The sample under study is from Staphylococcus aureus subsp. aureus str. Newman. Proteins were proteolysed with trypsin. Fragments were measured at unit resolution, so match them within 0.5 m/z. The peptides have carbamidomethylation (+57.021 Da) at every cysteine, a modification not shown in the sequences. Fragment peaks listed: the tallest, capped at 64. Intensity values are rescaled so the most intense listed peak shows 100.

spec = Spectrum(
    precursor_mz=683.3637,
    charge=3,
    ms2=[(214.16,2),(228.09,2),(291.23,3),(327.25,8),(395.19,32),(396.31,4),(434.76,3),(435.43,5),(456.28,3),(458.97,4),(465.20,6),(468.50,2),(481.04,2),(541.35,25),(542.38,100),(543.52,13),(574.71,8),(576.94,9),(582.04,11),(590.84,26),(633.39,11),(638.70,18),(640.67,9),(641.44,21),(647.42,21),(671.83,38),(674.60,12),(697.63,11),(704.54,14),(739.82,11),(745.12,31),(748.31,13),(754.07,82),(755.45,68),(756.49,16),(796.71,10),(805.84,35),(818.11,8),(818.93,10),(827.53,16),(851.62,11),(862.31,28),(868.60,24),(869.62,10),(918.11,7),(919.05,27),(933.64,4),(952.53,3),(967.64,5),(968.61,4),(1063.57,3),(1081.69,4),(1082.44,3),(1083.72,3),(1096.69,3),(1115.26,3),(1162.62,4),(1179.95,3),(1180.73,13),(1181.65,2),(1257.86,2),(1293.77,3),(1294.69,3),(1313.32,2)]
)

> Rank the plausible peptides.
EK(+8.01)NDVQETEVINVFPIR(+10.01), secure, 99%

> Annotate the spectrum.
{"395.19": "y3", "396.31": "y3 M+1", "434.76": "y7 2+", "541.35": "b9 2+", "542.38": "y4", "543.52": "y4 M+1", "582.04": "b10-H2O 2+", "640.67": "y16 3+", "641.44": "y5", "647.42": "b11 2+", "704.54": "b12 2+", "745.12": "b13-H2O 2+", "754.07": "b13 2+", "755.45": "y6", "756.49": "y6 M+1", "827.53": "b14 2+", "851.62": "y7-NH3 or b7", "868.60": "y7", "869.62": "y7 M+1", "952.53": "b8", "967.64": "y8", "1063.57": "b9-H2O", "1096.69": "y9", "1162.62": "b10-H2O", "1180.73": "y10-NH3 or b10", "1293.77": "b11"}

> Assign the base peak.
The peak at m/z 542.38 comes from y4, that is, the last 4 residues (FPIR), charge 1+.